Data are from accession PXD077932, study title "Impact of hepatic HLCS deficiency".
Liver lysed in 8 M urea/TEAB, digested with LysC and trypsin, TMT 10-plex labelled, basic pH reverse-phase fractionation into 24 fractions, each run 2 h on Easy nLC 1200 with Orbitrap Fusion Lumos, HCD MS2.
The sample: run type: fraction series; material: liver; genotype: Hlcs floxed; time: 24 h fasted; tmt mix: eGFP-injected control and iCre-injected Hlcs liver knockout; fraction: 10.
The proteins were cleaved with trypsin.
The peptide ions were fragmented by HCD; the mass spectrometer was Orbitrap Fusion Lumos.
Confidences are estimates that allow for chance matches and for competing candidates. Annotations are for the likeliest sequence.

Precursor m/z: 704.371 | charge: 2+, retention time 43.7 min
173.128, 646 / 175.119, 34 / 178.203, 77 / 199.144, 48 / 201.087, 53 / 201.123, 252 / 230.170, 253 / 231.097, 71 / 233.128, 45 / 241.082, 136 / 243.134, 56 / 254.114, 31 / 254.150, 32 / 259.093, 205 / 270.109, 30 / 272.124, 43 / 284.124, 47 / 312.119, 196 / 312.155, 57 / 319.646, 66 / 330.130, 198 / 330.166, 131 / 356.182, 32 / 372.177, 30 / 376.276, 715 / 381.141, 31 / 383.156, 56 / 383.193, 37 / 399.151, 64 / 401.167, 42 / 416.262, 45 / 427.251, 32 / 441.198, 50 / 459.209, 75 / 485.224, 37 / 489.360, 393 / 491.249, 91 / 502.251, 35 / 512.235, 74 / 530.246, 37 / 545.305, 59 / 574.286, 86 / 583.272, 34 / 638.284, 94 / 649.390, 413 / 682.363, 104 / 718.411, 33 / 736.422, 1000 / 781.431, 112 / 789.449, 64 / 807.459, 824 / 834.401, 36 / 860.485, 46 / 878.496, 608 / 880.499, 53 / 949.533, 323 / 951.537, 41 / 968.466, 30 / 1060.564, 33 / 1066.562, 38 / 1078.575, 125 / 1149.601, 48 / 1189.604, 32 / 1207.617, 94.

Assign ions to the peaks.
173.128 is a2, 201.087 is int EA, 201.123 is b2, 230.170 is cleaved tag, 231.097 is int EE-CO, 241.082 is int EE-H2O, 243.134 is int IE, 254.114 is int EAA-H2O, 259.093 is int EE, 272.124 is int EAA, 312.119 is int EEA-H2O, 312.155 is b3-H2O, 330.130 is int EEA, 330.166 is b3, 372.177 is int IEE, 376.276 is y1, 401.167 is int EEAA, 441.198 is b4-H2O, 459.209 is b4, 489.360 is y2, 502.251 is a5, 512.235 is b5-H2O, 530.246 is b5, 583.272 is b6-H2O, 649.390 is y3, 718.411 is y4-H2O, 736.422 is y4, 789.449 is y5-H2O, 807.459 is y5, 860.485 is y6-H2O, 878.496 is y6, 949.533 is y7, 1060.564 is y8-H2O, 1078.575 is y8, 1189.604 is y9-H2O, 1207.617 is y9

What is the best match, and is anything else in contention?
SIEEAAASC(+57.02)IK(+229.16), 99%